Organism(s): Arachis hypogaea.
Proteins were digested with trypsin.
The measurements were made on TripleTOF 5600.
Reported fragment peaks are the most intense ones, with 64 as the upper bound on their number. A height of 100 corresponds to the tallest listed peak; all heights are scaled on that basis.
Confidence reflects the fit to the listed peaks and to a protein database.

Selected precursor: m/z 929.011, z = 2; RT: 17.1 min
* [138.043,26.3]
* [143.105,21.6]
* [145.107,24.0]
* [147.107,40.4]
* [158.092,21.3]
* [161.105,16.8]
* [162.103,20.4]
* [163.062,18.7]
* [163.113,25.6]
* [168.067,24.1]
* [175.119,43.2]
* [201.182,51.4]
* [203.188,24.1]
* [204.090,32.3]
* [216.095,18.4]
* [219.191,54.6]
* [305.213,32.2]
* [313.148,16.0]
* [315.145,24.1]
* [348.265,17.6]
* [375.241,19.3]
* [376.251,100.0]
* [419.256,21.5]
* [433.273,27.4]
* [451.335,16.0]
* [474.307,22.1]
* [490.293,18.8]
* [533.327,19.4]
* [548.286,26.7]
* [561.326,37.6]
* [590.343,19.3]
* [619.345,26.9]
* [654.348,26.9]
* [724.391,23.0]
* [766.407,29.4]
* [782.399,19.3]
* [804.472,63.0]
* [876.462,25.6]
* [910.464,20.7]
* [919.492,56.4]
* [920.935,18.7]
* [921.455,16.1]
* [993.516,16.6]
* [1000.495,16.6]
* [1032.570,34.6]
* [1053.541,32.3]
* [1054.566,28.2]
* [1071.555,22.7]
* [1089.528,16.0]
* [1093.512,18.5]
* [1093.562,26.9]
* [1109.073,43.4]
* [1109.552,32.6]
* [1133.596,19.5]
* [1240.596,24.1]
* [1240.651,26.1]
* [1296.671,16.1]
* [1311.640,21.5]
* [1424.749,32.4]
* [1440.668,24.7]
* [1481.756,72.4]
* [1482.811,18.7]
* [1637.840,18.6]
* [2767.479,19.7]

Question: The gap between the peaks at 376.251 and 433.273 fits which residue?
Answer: The spacing of 57.022 matches glycine (G), whose residue mass is 57.021.

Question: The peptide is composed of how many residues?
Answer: Number of residues: 16.

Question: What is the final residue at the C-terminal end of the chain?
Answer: The residue is arginine (R).

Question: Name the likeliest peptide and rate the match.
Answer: [+304.2054]-AGGAYTLN[+0.9840]TASAVTVR (very high)

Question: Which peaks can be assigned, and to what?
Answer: {"y1-NH3": 158.092, "y1": 175.119, "intact tag": 305.213, "y3": 375.241, "b1": 376.251, "b2": 433.273, "y4": 474.307, "b3": 490.293, "b4": 561.326, "b5": 724.391, "y8": 804.472, "y9": 919.492, "y10": 1032.570, "b8": 1053.541, "y11": 1133.596, "y12": 1296.671, "y14": 1424.749, "y15": 1481.756}

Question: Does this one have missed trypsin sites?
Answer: No site was missed.